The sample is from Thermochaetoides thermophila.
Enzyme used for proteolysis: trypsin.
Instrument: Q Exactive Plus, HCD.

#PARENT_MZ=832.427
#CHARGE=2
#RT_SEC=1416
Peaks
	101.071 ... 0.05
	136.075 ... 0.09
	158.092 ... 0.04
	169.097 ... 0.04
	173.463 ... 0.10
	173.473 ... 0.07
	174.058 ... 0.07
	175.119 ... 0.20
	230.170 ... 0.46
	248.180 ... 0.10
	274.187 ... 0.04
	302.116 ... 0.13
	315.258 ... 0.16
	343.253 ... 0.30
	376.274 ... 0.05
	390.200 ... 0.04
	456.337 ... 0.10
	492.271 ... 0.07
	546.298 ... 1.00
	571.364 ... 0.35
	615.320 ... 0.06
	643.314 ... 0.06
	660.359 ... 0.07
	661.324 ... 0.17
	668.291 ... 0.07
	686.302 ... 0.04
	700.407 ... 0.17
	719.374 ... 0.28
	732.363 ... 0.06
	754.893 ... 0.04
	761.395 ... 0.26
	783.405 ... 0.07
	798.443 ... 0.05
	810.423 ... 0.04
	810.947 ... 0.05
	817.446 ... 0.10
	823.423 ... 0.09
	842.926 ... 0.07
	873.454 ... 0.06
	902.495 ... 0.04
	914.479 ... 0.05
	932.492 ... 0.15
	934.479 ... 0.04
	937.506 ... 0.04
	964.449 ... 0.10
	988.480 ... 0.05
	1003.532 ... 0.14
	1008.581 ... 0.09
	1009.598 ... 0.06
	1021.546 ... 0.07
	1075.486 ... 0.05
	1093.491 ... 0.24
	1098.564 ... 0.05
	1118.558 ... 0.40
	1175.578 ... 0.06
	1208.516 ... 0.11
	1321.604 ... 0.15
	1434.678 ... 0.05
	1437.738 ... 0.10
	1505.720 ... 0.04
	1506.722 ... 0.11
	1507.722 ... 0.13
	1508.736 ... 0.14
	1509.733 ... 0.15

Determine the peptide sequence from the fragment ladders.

The precursor m/z of 832.427 at charge 2+ translates to a neutral mass of 1662.839 Da.

For the y series, read from the C-terminus and start from water plus a proton (19.018):
y1 175.119: +156.101 = R
y2 274.187: +99.068 = V
y 546.298: +272.111 = a gap, not read here
y 661.324: +115.026 = a gap consistent with D
y 732.363: +71.039 = A
y 964.449: +232.086 = perhaps M + T (order unknown)
y 1093.491: +129.042 = E
y 1208.516: +115.025 = D
y 1321.604: +113.088 = L/I
Step from the final y ion to the whole peptide (MH+): 342.24 = L/I with the terminal +229.16

b-ion ladder, read starting at the N-terminus, from a single proton (1.007):
b1 343.253: +342.246 = L/I with the terminal +229.16
b2 456.337: +113.084 = L/I
b3 571.364: +115.027 = D
b4 700.407: +129.043 = E
b6 932.492: +232.085 = perhaps M + T (order unknown)
b7 1003.532: +71.040 = A
b8 1118.558: +115.026 = a gap consistent with D
b9 1175.578: +57.020 = G

The complement of y 274.187 lies 215.09 from b 1175.578: perhaps N + T, or Q + S (order unknown)

That gives [TMT6plex]-LLDE(232.085 Da)A(115.026 Da)G(215.09 Da)VR; these steps do not settle the rest. L is written for L/I.

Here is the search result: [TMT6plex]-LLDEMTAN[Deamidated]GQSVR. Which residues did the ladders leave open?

232.085 Da is MT, whose residues add up to 232.088.
115.026 Da is N[Deamidated], whose residues add up to 115.027.
215.09 Da is QS, whose residues add up to 215.091.
Its calculated mass is 1662.845 Da, and the precursor gives 1662.839.

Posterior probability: 99%
Annotation: [(546.298, "y5"), (230.170, "intact tag"), (1118.558, "b8"), (571.364, "b3"), (343.253, "b1"), (1093.491, "y10"), (175.119, "y1"), (700.407, "b4"), (661.324, "y6"), (315.258, "a1"), (932.492, "b6"), (1321.604, "y12"), (1003.532, "b7"), (1208.516, "y11"), (456.337, "b2"), (964.449, "y9"), (823.423, "precursor-H2O 2+"), (643.314, "y6-H2O"), (732.363, "y7"), (1175.578, "b9"), (101.071, "immonium Q"), (914.479, "b6-H2O"), (1075.486, "y10-H2O"), (274.187, "y2"), (158.092, "y1-NH3")]